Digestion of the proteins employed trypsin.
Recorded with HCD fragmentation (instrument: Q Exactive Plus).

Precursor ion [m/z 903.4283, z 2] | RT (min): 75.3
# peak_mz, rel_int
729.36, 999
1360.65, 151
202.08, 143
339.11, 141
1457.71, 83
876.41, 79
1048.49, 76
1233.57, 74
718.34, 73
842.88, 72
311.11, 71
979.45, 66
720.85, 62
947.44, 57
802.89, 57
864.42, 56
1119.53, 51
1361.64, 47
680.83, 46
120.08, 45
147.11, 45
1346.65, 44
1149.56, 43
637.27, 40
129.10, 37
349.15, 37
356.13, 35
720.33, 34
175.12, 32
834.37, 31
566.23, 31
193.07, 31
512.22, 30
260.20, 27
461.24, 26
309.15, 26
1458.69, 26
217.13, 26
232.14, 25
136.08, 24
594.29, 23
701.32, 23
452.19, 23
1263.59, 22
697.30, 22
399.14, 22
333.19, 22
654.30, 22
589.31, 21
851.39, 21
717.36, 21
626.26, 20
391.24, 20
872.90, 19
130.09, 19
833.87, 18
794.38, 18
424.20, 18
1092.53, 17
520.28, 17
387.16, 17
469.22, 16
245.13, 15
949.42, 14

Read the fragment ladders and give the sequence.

The precursor ion at m/z 903.4283 carries charge 2+, so its neutral mass is 1804.842 Da.

y series, read from the C-terminus, beginning at water plus a proton (19.018):
y1 175.12: +156.10 = R
y2 232.14: +57.02 = G
y3 333.19: +101.05 = T
y ion 461.24: +128.05 = a gap consistent with Q, or A + G
y ion 589.31: +128.07 = Q
y ion 717.36: +128.05 = Q
y ion 864.42: +147.06 = F
y ion 979.45: +115.03 = D
y ion 1092.53: +113.08 = L/I
y ion 1149.56: +57.03 = G
y ion 1263.59: +114.03 = N
y ion 1360.65: +97.06 = P
y ion 1457.71: +97.06 = P
MH+ exceeds the last y ion by 348.14, corresponding to a gap that this step does not resolve

Beginning at a proton (1.007), read the b ions from the N-terminus:
b2 202.08: +201.07 = a gap consistent with N + S
b3 349.15: +147.07 = F

The steps fix [201.07]FPPNGLDFQQ[128.05]TGR, where a mass stands for residues that they leave open. L = Leu or Ile.

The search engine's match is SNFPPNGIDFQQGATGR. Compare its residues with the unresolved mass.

- SN: calculated 201.075, observed 201.07
- GA: calculated 128.059, observed 128.05
Total: 1804.849 Da calculated, 1804.842 Da from the precursor.

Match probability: 0.99
Peak assignments: F immonium 120.08, y1 175.12, b2 202.08, int FP-CO 217.13, y2 232.14, int FP 245.13, int PPN 309.15, y3 333.19, b3 349.15, y5 461.24, y6 589.31, int PPNGID 594.29, y13^2 680.83, b7-NH3 697.30, y7 717.36, y14-NH3^2 720.85, y14^2 729.36, y15-NH3^2 794.38, y15^2 802.89, y16-NH3^2 851.39, y8 864.42, y9 979.45, y10 1092.53, y11 1149.56, y12 1263.59, y13 1360.65, y14 1457.71